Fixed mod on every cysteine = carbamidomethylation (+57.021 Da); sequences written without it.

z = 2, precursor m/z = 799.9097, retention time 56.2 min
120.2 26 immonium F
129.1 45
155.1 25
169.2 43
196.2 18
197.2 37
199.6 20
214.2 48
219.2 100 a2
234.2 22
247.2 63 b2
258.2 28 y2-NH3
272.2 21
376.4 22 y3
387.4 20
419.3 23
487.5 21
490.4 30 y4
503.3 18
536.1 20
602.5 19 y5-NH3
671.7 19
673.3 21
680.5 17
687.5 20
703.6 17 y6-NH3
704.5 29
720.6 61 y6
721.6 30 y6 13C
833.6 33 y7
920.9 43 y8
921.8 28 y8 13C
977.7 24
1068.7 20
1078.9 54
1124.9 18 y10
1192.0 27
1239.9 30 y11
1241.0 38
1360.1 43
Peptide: VFIDGFSITENTQK
Confidence: high, 99%
Modifications: none
Chemical formula: C72H111N17O24
Mass error: +3.8 ppm
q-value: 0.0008
Observed mass: 1597.805 Da

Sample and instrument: Material from Sus scrofa domesticus was analysed. Sample conditions: strain: Yorkshire; material: seminal plasma extracellular vesicles; extract: ultracentrifugation-isolated vesicles, urea lysis, FASP trypsin digest. The protease used was trypsin. Measured on Orbitrap Fusion (HCD). MS2 resolution: low (0.5 m/z tolerance).